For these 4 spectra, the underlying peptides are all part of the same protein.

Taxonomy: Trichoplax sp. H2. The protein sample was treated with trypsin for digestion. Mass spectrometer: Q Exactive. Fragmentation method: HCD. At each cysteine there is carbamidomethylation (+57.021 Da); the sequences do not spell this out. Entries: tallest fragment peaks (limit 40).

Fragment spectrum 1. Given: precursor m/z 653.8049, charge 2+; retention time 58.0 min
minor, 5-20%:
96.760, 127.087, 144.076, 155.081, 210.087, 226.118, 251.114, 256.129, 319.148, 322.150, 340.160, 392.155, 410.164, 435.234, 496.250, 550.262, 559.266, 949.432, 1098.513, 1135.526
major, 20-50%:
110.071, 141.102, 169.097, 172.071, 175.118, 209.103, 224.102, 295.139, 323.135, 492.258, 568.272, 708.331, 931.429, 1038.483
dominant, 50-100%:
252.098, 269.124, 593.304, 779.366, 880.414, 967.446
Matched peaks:
967.446 → y9
880.414 → y8
779.366 → y7
593.304 → y5
269.124 → b3
252.098 → b3-NH3
568.272 → y11²⁺
708.331 → y6
169.097 → int. PA
1038.483 → y10
141.102 → int. PA-CO
492.258 → y4
323.135 → b4-NH3
172.071 → b2
175.118 → y1
155.081 → int. GP
127.087 → int. GP-CO
435.234 → y3
340.160 → b4
226.118 → int. GPA
256.129 → int. PAS
1135.526 → y11
559.266 → y11-H2O²⁺
322.150 → b4-H2O
144.076 → a2
251.114 → b3-H2O
410.164 → b5-NH3
949.432 → y9-H2O
Candidates, best first: {"NGPASTADTGPYR": 0.99}

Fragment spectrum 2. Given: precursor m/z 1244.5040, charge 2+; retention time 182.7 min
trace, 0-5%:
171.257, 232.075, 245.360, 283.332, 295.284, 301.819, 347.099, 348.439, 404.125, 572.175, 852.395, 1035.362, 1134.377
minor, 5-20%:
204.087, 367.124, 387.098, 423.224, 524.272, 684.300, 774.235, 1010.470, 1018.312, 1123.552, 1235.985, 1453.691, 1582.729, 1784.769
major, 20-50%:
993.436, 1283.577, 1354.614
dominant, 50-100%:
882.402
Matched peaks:
882.402 → y7
1354.614 → y11
993.436 → y8-NH3
1283.577 → y10
774.235 → b7-NH3
524.272 → y4
1123.552 → y9
684.300 → y5
387.098 → b3-NH3
1010.470 → y8
1453.691 → y12
1018.312 → b9-NH3
1235.985 → parent-NH3²⁺
1582.729 → y13
423.224 → y3
1784.769 → y15
572.175 → b5-H2O
404.125 → b3
232.075 → int. CA
Candidates, best first: {"QDCADNSDEVACIQPTCTFEK": 0.99}

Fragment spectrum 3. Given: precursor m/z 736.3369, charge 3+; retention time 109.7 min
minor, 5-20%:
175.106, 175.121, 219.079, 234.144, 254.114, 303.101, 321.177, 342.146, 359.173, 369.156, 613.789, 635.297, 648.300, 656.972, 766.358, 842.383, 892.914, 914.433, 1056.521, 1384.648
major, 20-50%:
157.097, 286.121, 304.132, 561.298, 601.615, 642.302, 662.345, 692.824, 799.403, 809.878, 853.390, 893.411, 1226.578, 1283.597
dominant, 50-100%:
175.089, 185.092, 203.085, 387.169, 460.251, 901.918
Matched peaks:
901.918 → y17²⁺
185.092 → int. PS
460.251 → y4
175.089 → a2
387.169 → b4-H2O
203.085 → b2
692.824 → y13²⁺
286.121 → b3-H2O
642.302 → y12²⁺
1283.597 → y12
304.132 → b3
662.345 → y6
157.097 → int. PS-CO
1226.578 → y11
799.403 → y7
561.298 → y5
893.411 → y17-NH3²⁺
853.390 → y16²⁺
809.878 → y15²⁺
1384.648 → y13
766.358 → y14²⁺
613.789 → y11²⁺
175.121 → y1
892.914 → y17-H2O²⁺
635.297 → y18³⁺
914.433 → y8
Candidates, best first: {"AMTTPSSFTGPTNDHTTPSTR": 0.99}

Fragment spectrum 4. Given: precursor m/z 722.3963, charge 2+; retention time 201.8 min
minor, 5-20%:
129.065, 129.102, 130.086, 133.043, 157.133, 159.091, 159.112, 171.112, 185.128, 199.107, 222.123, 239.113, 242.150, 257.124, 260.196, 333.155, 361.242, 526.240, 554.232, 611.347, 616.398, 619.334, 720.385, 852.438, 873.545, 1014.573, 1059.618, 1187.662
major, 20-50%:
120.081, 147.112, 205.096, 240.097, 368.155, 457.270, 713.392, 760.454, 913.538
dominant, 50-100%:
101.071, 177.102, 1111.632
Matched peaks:
101.071 → a1
368.155 → b3-NH3
760.454 → y7
713.392 → parent-H2O²⁺
147.112 → y1
240.097 → b2-NH3
129.102 → y1-H2O
257.124 → b2
159.091 → immonium W
873.545 → y8
1059.618 → y9
171.112 → int. LG
260.196 → y2
239.113 → b2-H2O
554.232 → b4-NH3
130.086 → y1-NH3
361.242 → y3
242.150 → int. QL
Candidates, best first: {"QQQWLGTQLTIK": 0.90}

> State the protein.
MAM domain-containing protein (TRIADDRAFT_59475, B3S5U1, Trichoplax adhaerens).